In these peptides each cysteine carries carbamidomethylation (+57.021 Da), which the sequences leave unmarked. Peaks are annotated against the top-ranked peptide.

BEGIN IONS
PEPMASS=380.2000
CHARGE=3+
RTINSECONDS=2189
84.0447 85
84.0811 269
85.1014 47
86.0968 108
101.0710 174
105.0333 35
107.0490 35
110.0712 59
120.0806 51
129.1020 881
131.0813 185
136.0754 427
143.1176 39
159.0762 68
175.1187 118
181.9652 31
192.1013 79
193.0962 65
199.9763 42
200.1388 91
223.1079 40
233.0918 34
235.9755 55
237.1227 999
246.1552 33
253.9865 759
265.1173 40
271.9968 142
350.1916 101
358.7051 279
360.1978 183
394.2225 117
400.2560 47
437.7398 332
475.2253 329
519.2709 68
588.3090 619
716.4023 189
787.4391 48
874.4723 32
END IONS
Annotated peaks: 175.1187: y1 +R; 246.1552: y2 +A; 360.1978: y3 +N; 475.2253: y4 +D; 588.3090: y5 +L; 716.4023: y6 +K; 358.7051: y6++; 787.4391: y7 +A; 394.2225: y7++; 874.4723: y8 +S; 437.7398: y8++; 519.2709: y9++ +Y; 265.1173: b2 +TY; 350.1916: y6-NH3++; 237.1227: a2; 131.0813: SA-CO internal; 159.0762: SA internal; 200.1388: AK internal; 400.2560: SAKL internal; 84.0811: immonium K-NH3; 86.0968: immonium L/I; 136.0754: immonium Y
Rank 1: TYSAKLDNAR
Est. probability: 99%
Modified residues: none; Elemental formula: C48H79N15O17; Theoretical neutral mass: 1137.5778 Da; Matched intensity: 64%; Neutral mass: 1137.578 Da; Residues the ladder does not order: none

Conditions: Organisms in this study: Homo sapiens and Mus musculus. Proteins were proteolysed with trypsin. Instrument of acquisition: Q Exactive.